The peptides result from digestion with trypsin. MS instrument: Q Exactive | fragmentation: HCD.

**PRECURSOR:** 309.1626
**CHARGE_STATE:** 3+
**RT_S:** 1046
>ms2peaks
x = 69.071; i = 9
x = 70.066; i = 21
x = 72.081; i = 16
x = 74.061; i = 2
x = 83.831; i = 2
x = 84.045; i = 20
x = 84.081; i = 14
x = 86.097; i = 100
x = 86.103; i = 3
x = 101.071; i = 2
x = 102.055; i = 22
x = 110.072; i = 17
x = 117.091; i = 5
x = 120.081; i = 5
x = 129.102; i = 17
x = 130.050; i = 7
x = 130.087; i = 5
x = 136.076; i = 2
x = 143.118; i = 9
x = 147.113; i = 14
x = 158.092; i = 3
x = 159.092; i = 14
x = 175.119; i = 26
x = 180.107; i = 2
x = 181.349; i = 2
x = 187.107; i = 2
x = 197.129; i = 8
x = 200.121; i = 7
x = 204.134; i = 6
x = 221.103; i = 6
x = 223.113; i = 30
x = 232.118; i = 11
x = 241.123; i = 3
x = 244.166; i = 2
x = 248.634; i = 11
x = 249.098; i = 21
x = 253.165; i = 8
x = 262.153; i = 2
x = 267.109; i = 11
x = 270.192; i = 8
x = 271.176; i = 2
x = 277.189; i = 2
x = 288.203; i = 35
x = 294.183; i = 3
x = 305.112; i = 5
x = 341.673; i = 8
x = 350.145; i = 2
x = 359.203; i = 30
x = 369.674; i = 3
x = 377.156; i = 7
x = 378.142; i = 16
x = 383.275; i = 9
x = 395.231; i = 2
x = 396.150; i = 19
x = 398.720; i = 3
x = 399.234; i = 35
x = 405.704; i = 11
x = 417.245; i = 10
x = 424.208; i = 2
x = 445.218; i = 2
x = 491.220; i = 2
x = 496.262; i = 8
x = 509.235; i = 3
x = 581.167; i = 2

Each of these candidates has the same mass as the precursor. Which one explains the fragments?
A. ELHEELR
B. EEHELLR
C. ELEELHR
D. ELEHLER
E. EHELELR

EHELELR, listed as E.

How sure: 99%
Fragment assignments: imm L/I at 86.097, y3-H2O at 399.234, y2 at 288.203, y1 at 175.119, a1 at 102.055, b2-H2O at 249.098, imm E-H2O at 84.045, b3 at 396.150, imm H at 110.072, b3-H2O at 378.142, b2 at 267.109, y3 at 417.245, y2-H2O at 270.192, y3-H2O²⁺ at 200.121, y1-NH3 at 158.092, b4 at 509.235, y6²⁺ at 398.720, y2-NH3 at 271.176, b4-H2O at 491.220